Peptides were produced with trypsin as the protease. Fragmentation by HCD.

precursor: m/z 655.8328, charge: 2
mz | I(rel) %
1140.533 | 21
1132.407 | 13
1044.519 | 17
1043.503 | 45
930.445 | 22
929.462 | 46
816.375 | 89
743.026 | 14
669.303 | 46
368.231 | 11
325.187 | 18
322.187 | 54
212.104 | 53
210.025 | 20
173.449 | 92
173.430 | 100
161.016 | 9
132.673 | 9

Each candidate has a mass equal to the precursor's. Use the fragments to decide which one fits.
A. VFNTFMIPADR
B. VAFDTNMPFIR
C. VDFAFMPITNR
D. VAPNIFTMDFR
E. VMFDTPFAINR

It is D, VAPNIFTMDFR.

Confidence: 0.99
Annotation:
212.10: int PN
322.19: y2
325.19: int PNI
669.30: y5
816.38: y6
929.46: y7
1043.50: y8
1140.53: y9